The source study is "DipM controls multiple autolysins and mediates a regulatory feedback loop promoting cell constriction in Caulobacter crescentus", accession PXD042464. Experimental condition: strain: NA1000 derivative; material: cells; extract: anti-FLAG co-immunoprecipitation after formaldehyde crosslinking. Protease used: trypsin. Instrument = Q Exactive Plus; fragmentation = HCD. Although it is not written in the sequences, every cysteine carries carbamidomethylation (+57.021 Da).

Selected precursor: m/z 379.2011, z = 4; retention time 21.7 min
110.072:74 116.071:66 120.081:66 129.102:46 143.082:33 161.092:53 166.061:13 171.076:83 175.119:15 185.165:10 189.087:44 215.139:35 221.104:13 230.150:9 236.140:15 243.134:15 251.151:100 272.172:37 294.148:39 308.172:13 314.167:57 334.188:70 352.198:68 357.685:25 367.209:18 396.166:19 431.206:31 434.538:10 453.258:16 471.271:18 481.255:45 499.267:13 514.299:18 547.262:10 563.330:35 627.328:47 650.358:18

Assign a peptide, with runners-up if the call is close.
IHTFISTSPVHM[+15.9949]K (confidence 99%)

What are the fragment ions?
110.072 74 imm. H
116.071 66 ?
120.081 66 imm. F
129.102 46 y1-H2O
143.082 33 ?
161.092 53 int ST-CO
166.061 13 ?
171.076 83 int ST-H2O
175.119 15 ?
185.165 10 ?
189.087 44 int ST
215.139 35 ?
221.104 13 ?
230.150 9 y2-CH4SO
236.140 15 ?
243.134 15 ?
251.151 100 b2
272.172 37 ?
294.148 39 y2
308.172 13 ?
314.167 57 y5++
334.188 70 b3-H2O
352.198 68 b3
357.685 25 y6++
367.209 18 y3-CH4SO
396.166 19 ?
431.206 31 y3
434.538 10 ?
453.258 16 ?
471.271 18 a4
481.255 45 b4-H2O
499.267 13 b4
514.299 18 ?
547.262 10 ?
563.330 35 y5-CH4SO
627.328 47 y5
650.358 18 y6-CH4SO

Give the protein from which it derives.
2-isopropylmalate synthase (leuA, B8H607), residues 106 to 118.

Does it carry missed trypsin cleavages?
There are none.

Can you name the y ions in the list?
y2, y3, y5 and y6.